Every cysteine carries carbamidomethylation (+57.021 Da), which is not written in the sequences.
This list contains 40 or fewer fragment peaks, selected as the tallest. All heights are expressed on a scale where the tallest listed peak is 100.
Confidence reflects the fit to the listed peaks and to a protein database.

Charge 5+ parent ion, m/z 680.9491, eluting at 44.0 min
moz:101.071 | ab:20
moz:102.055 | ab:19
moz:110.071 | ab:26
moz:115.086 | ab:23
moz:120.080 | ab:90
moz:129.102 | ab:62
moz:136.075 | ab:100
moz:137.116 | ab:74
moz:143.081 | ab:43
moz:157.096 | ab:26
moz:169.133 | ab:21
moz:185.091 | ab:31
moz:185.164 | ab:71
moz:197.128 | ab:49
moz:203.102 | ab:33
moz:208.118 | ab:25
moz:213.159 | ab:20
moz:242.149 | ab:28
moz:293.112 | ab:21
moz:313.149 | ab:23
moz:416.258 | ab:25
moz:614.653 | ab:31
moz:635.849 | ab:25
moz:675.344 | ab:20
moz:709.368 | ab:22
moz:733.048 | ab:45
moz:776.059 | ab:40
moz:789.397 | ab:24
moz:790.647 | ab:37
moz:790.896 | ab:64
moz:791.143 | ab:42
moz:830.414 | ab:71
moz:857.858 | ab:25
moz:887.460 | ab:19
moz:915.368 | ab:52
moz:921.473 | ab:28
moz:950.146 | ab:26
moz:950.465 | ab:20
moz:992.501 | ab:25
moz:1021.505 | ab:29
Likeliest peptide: AAVPSGASTGIYEALELRDNDKTRYM[+15.9949]GKGVSK (confidence 0.90)
Modifications: oxidation on M26; Monoisotopic mass: 3399.7093 Da; Precursor mass error: -0.0 ppm; Cleavages seen: 9 of 31; Measured neutral mass: 3399.709 Da; Stretches of unproven order: G6-I11, L15-D21, K22-K32
Interpreted peaks: 102.055 -> immonium E; 115.086 -> a2; 129.102 -> y1-H2O; 136.075 -> immonium Y; 143.081 -> b2; 242.149 -> b3; 313.149 -> PSGA internal; 635.849 -> y11^2; 709.368 -> y18^3; 733.048 -> y19^3; 776.059 -> y20^3; 830.414 -> y21^3; 992.501 -> y27^3; 1021.505 -> y28^3

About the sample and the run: Sample: Homo sapiens. Conditions of this sample: material: cell lysate; method: SILAC, Q Exactive; silac pair: MCF-10A vs MCF-7. Proteolysis was carried out with trypsin. Fragmentation was carried out by HCD.